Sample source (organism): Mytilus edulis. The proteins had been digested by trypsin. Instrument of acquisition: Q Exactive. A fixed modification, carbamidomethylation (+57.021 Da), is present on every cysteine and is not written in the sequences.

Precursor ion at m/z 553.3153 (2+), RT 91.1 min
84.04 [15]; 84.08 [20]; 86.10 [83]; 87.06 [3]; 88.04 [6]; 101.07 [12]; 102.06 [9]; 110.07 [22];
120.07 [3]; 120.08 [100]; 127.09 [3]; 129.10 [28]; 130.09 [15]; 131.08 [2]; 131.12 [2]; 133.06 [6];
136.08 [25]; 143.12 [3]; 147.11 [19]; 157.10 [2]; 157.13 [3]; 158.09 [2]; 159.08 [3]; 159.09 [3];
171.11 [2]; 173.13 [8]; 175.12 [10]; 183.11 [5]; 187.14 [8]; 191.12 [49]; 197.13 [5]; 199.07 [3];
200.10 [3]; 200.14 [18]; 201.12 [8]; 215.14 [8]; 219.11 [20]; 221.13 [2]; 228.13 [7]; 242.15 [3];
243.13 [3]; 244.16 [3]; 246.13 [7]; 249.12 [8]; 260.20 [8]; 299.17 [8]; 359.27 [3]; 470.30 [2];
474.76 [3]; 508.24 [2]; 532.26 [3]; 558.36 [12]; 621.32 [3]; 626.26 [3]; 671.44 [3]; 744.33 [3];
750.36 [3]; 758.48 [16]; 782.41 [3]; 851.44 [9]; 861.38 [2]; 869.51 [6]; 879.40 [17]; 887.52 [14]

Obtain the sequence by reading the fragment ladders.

Neutral precursor mass: 1104.616 Da, from m/z 553.3153 at charge 2+.

The y-ion series, read from the C-terminus, with a start of 19.018 (water plus a proton):
y1 147.11: +128.09 = K
y2 260.20: +113.09 = L/I
y3 359.27: +99.07 = V
y5 558.36: +199.09 = a mass that would fit A + Q
y6 671.44: +113.08 = L/I
y7 758.48: +87.04 = S
y8 887.52: +129.04 = E
The gap from the last y ion to the whole peptide (MH+) is 218.10, which corresponds to a mass that would fit A + F

Together the steps give [218.10]ESL[199.09]VLK, with each open stretch written as its mass. Any L could be I.

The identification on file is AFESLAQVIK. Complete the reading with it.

- AF: calculated 218.106, observed 218.10
- AQ: calculated 199.096, observed 199.09
Whole peptide: calculated 1104.618 Da, measured 1104.616.

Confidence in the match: secure
Peak annotations: immonium E-H2O at 84.04, immonium K-NH3 at 84.08, immonium L/I at 86.10, immonium Q at 101.07, immonium E at 102.06, immonium F at 120.08, y1-H2O at 129.10, y1-NH3 at 130.09, y1 at 147.11, int. SL-CO at 173.13, int. SL-H2O at 183.11, a2 at 191.12, int. AQ at 200.10, int. QV-CO at 200.14, int. SL at 201.12, b2 at 219.11, int. QV at 228.13, y2 at 260.20, int. AQV at 299.17, y3 at 359.27, y4-NH3 at 470.30, y5 at 558.36, y6 at 671.44, y7 at 758.48, y8-H2O at 869.51, y8 at 887.52